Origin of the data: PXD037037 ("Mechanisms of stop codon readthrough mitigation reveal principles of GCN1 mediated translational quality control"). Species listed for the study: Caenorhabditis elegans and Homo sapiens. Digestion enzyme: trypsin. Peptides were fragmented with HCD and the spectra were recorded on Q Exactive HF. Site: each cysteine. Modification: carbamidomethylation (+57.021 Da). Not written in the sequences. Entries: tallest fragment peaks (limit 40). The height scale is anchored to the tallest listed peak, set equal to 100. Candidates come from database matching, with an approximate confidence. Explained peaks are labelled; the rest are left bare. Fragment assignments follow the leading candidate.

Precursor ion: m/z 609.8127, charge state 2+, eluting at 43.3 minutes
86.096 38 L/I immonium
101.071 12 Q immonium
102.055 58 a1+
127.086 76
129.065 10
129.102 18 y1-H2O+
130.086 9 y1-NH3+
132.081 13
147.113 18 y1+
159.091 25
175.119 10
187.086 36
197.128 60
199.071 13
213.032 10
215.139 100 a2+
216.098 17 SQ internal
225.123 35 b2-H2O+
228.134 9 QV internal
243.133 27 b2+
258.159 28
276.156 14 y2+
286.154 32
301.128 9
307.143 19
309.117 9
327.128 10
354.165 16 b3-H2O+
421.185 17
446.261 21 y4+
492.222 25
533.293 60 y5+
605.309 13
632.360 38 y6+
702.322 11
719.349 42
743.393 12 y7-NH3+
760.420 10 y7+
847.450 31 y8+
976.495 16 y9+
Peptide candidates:
1. ELESQVSGLEK 99%
Formula: C51H87N13O21; Mass error: -2.5 ppm; Explained intensity: 54%; Cleavages seen: 8 of 10; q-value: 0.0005; Protein's organism: Homo sapiens; Measured neutral mass: 1217.611 Da